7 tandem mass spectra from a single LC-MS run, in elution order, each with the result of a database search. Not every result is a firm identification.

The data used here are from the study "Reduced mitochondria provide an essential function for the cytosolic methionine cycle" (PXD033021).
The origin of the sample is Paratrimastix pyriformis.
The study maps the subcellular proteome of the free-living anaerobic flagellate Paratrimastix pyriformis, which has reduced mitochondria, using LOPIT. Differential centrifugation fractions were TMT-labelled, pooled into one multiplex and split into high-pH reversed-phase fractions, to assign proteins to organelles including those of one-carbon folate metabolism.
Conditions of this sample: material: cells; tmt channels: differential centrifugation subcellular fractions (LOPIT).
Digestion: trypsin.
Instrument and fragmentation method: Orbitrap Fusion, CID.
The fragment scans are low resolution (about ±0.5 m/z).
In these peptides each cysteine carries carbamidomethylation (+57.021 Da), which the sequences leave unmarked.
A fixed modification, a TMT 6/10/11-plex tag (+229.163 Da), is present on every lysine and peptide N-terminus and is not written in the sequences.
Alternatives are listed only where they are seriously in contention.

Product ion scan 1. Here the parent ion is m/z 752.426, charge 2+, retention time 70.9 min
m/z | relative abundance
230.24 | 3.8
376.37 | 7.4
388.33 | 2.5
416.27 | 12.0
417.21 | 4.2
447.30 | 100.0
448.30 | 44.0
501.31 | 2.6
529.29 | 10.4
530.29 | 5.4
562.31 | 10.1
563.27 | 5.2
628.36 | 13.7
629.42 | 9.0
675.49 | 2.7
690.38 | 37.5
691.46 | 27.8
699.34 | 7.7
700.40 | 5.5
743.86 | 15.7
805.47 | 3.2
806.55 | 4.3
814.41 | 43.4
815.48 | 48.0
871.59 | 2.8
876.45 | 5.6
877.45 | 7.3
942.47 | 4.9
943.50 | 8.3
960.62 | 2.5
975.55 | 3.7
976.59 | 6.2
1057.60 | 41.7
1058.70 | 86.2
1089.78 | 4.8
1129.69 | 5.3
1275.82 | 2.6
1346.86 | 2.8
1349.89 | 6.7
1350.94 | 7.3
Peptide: GEIVADGAN[Deamidated]AK, high
Explained peaks:
| m/z | ion |
|---|---|
| 376.37 | y1 |
| 388.33 | a2 |
| 416.27 | b2 |
| 417.21 | b2 M+1 |
| 447.30 | y2 |
| 501.31 | a3 |
| 529.29 | b3 |
| 562.31 | y3 |
| 628.36 | b4 |
| 690.38 | y5 |
| 699.34 | b5 |
| 805.47 | y6 |
| 814.41 | b6 |
| 871.59 | b7 |
| 876.45 | y7 |
| 942.47 | b8 |
| 975.55 | y8 |
| 1057.60 | b9 |

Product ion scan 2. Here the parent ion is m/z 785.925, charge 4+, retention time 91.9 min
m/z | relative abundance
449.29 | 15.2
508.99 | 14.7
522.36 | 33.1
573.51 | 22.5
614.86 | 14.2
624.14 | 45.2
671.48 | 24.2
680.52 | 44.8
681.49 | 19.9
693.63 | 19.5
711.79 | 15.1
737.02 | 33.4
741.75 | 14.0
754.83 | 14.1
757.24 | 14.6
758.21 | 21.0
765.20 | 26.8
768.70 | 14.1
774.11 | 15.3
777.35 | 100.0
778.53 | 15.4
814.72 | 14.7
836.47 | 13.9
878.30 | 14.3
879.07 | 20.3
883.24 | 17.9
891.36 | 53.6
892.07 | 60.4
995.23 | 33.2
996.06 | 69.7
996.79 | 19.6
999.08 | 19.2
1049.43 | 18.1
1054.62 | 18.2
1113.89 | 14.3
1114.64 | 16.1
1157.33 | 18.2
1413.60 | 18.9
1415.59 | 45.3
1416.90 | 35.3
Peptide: KQLGMETLPGLEVQDEQQETRPR, fairly high
Explained peaks:
| m/z | ion |
|---|---|
| 508.99 | b5(2+) |
| 522.36 | y8(2+) |
| 573.51 | b6(2+) |
| 624.14 | b7(2+) |
| 680.52 | b8(2+) |
| 693.63 | y11(2+) |
| 758.21 | y12(2+) |
| 891.36 | y15(2+) |
| 1049.43 | b15(2+) |
| 1157.33 | y20(2+) |

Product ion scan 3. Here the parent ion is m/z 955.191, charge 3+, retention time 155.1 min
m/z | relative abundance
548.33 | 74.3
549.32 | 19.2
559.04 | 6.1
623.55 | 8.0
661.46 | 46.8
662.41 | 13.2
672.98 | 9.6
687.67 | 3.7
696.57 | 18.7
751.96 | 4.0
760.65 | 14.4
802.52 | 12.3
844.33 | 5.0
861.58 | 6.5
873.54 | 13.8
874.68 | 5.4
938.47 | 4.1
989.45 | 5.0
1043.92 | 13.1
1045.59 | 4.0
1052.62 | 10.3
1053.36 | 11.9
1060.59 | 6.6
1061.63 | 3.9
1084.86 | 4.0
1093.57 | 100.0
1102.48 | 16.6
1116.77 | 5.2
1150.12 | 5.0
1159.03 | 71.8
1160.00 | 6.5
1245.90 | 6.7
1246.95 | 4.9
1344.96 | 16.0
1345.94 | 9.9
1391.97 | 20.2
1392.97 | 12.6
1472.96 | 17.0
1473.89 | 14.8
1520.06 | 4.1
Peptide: VVQFVAN[Deamidated]GAEVQPYAAQTVLPYLR, fairly high
Explained peaks:
| m/z | ion |
|---|---|
| 548.33 | y4 |
| 549.32 | y4 M+1 |
| 559.04 | b9(2+) |
| 623.55 | b10(2+) |
| 661.46 | y5 |
| 662.41 | y5 M+1 |
| 672.98 | b11(2+) |
| 687.67 | y12-H2O(2+) |
| 696.57 | y12(2+) |
| 760.65 | y6 or y13(2+) |
| 802.52 | b5 |
| 861.58 | y7 |
| 873.54 | b6 |
| 1043.92 | b18-H2O(2+) |
| 1045.59 | b8 |
| 1052.62 | b18(2+) |
| 1060.59 | y9 |
| 1061.63 | y9 M+1 |
| 1093.57 | b19-H2O(2+) |
| 1102.48 | b19(2+) |
| 1116.77 | b9 |
| 1159.03 | b20(2+) |
| 1245.90 | b10 |
| 1246.95 | b10 M+1 |
| 1344.96 | b11 |
| 1345.94 | b11 M+1 |
| 1391.97 | y12 |
| 1392.97 | y12 M+1 |
| 1472.96 | b12 |
| 1473.89 | b12 M+1 |
| 1520.06 | y13 |

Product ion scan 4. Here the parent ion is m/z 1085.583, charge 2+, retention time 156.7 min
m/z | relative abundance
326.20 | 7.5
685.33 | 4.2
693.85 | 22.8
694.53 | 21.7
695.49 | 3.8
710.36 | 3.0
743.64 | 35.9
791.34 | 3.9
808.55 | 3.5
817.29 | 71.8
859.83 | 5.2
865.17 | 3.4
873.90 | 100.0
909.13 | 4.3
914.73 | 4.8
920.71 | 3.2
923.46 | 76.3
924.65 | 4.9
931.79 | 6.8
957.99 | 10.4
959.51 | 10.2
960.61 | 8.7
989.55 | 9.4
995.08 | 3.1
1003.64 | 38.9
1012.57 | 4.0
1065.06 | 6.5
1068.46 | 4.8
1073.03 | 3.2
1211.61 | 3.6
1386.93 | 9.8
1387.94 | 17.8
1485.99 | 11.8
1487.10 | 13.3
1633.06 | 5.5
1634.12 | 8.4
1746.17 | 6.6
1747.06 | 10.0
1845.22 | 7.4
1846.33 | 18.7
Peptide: LRPLSYPNTDVFLVCF, fairly high
Explained peaks:
| m/z | ion |
|---|---|
| 326.20 | y2 |
| 743.64 | b11(2+) |
| 817.29 | b12(2+) |
| 873.90 | b13(2+) |
| 923.46 | b14(2+) |
| 931.79 | a6 |
| 1211.61 | y10 |
| 1386.93 | b10 |
| 1485.99 | b11 |
| 1487.10 | b11 M+1 |
| 1633.06 | b12 |
| 1746.17 | b13 |
| 1845.22 | b14 |

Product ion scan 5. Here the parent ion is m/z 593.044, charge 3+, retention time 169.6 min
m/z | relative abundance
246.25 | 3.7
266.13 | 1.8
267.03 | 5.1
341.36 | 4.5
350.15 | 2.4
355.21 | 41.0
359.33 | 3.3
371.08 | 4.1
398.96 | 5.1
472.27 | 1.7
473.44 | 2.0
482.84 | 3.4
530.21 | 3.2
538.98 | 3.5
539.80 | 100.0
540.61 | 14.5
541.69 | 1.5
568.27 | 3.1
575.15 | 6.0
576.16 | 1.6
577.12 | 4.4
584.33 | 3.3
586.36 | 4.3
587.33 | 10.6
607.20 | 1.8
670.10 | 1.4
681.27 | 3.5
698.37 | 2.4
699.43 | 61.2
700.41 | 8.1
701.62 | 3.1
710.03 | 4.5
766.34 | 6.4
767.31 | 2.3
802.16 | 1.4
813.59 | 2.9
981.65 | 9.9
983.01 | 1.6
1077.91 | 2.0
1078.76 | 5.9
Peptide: ALATLPPAILDIIAR, high
Explained peaks:
| m/z | ion |
|---|---|
| 246.25 | y2 |
| 359.33 | y3 |
| 539.80 | y10(2+) |
| 586.36 | b4 |
| 587.33 | y5 |
| 699.43 | b5 |
| 700.41 | y6 |
| 710.03 | b12(2+) |
| 813.59 | y7 |
| 981.65 | y9 |
| 1078.76 | y10 |

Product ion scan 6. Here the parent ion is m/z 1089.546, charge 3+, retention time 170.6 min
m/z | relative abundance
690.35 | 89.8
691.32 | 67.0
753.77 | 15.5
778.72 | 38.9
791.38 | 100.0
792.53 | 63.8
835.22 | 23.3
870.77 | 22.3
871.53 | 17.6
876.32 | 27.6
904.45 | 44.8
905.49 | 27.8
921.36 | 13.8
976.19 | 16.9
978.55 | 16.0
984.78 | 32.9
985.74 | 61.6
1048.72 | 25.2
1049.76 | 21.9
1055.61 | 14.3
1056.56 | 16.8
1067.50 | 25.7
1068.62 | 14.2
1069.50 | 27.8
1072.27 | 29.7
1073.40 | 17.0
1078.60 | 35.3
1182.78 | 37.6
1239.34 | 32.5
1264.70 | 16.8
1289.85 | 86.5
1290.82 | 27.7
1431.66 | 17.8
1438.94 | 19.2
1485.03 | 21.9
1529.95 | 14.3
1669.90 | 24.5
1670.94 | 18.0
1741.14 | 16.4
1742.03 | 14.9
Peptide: TQGNFVTACYLALAQTCAYLTPDLW[Trp->Kynurenin]R, very low
Explained peaks:
| m/z | ion |
|---|---|
| 690.35 | y5 |
| 791.38 | y6 |
| 792.53 | y6 M+1 |
| 835.22 | b13(2+) |
| 870.77 | b14(2+) |
| 876.32 | b6 |
| 904.45 | y7 |
| 905.49 | y7 M+1 |
| 976.19 | b16-H2O(2+) |
| 984.78 | b16(2+) |
| 1067.50 | y8 |
| 1068.62 | y8 M+1 |

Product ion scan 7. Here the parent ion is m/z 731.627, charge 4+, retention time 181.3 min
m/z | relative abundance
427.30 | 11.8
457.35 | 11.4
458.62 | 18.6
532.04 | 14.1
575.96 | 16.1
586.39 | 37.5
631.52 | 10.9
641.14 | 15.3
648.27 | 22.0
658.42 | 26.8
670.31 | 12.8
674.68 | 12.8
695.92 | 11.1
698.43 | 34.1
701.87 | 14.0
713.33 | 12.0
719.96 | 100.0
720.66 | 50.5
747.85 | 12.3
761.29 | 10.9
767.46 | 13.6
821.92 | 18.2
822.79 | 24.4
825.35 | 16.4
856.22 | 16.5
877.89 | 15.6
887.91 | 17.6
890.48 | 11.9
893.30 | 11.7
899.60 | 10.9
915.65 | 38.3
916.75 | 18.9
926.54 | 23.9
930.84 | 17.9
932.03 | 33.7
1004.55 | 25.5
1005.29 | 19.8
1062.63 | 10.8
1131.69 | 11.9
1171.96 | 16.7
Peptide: LISTDGVFSMDGDIAPLAEICELAR at M+1, fairly high
Explained peaks:
| m/z | ion |
|---|---|
| 586.39 | y10(2+) |
| 648.27 | y5 |
| 698.43 | b11(2+) |
| 761.29 | y6 |
| 821.92 | y15(2+) |
| 887.91 | y16(2+) |
| 890.48 | y7 |
| 915.65 | b7 |
| 916.75 | b7 M+1 |
| 1004.55 | y18(2+) |
| 1062.63 | b8 |